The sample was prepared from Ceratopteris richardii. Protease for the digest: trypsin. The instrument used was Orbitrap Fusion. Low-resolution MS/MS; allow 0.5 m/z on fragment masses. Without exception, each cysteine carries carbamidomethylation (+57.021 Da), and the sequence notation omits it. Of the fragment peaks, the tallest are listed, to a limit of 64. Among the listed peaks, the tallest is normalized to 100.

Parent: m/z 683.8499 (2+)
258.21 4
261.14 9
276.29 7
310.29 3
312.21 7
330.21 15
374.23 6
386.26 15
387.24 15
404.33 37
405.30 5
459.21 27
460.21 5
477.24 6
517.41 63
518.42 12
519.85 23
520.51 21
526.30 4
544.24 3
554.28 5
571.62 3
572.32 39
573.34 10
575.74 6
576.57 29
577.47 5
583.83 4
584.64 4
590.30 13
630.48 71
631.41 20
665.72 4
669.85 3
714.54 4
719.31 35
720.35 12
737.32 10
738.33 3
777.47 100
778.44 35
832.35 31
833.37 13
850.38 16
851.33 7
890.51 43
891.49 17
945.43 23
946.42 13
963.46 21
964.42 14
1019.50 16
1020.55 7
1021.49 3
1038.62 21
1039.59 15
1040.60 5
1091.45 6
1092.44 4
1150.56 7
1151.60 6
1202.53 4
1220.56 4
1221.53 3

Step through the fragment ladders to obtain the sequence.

Converting the precursor at m/z 683.8499 (2+) to neutral mass gives 1365.685 Da.

Start at 19.018 (water plus a proton) and follow the y series from the C-terminus:
y2 276.29: +257.27 = possibly A + W, or C(+57.02) + P, or E + K/Q, or R + T
y3 404.33: +128.04 = K/Q
y4 517.41: +113.08 = L/I
y5 630.48: +113.07 = L/I
y6 777.47: +146.99 = F
y7 890.51: +113.04 = L/I
y8 1019.50: +128.99 = E
y9 1150.56: +131.06 = M
Subtract the last y ion from the whole peptide (MH+): 216.13 = possibly D + T, or E + S

b ladder, read from the N-terminal end, beginning with a proton (1.007):
b ion 477.24: +476.23 = an unassigned stretch
b ion 590.30: +113.06 = L/I
b ion 737.32: +147.02 = F
b ion 850.38: +113.06 = L/I
b ion 963.46: +113.08 = L/I
b ion 1091.45: +127.99 = K/Q
Remainder from the last b ion to MH+ minus water: 257.23 = possibly A + W, or C(+57.02) + P, or E + K/Q, or R + T

Putting the steps together: [216.13 Da]MELFLL(K/Q)[257.27 Da]. This is not a full sequence. Any L could be I.

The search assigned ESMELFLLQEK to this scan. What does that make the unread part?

ES weighs 216.075, for the gap of 216.13.
EK weighs 257.138, for the gap of 257.27.
Its calculated mass is 1365.685 Da, and the precursor gives 1365.685.

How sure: almost certain
Ions assigned: 258.21: y2-H2O, 276.29: y2, 330.21: b3-H2O, 386.26: y3-H2O, 387.24: y3-NH3, 404.33: y3, 405.30: y3 isotope, 459.21: b4-H2O, 460.21: b4-H2O isotope, 477.24: b4, 517.41: y4, 518.42: y4 isotope, 572.32: b5-H2O, 573.34: b5-H2O isotope, 575.74: y9^2+, 590.30: b5, 630.48: y5, 631.41: y5 isotope, 719.31: b6-H2O, 720.35: b6-H2O isotope, 737.32: b6, 738.33: b6 isotope, 777.47: y6, 778.44: y6 isotope, 832.35: b7-H2O, 833.37: b7-H2O isotope, 850.38: b7, 851.33: b7 isotope, 890.51: y7, 891.49: y7 isotope, 945.43: b8-H2O, 946.42: b8-H2O isotope, 963.46: b8, 964.42: b8 isotope, 1019.50: y8, 1020.55: y8 isotope, 1091.45: b9, 1092.44: b9 isotope, 1150.56: y9, 1151.60: y9 isotope, 1202.53: b10-H2O